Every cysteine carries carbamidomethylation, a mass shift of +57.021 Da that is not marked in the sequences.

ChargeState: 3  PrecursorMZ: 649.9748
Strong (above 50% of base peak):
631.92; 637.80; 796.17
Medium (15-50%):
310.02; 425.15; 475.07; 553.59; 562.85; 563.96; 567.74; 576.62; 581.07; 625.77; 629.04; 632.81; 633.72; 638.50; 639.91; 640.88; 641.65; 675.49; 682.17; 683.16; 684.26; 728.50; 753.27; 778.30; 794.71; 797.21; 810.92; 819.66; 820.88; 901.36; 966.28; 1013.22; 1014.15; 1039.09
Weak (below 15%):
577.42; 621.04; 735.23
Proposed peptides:
* KEYTVGGSSGWNTGVDYK - 99%
PTMs: none
Calculated monoisotopic mass: 1946.9010 Da
Matched intensity: 40%
Precursor neutral mass: 1946.903 Da
Order taken from the database: K1-V5, S8-G10, G14-V15, Y17-K18
Ion assignments: 310.02 (y2), 425.15 (y3), 581.07 (y5), 682.17 (y6), 796.17 (y7), 621.04 (b5), 735.23 (b7), 966.28 (b10), 576.62 (b11(2+)), 633.72 (b12(2+)), 684.26 (b13(2+)), 819.66 (b16(2+)), 567.74 (b11-18(2+)), 753.27 (b15-18(2+)), 810.92 (b16-18(2+)), 475.07 (b10-17(2+) or b10-18(2+)), 901.36 (b17(2+) or y17-18(2+)), 797.21 (y7 M+1)

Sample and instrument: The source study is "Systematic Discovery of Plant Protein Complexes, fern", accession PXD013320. Taxonomy: Ceratopteris richardii. Experimental condition: run type: fraction series; material: frond extract; extract: native extract, size exclusion chromatography. Protein digestion was performed with trypsin. Analysis was carried out on Orbitrap Fusion. Expect fragment mass errors of up to 0.5 m/z.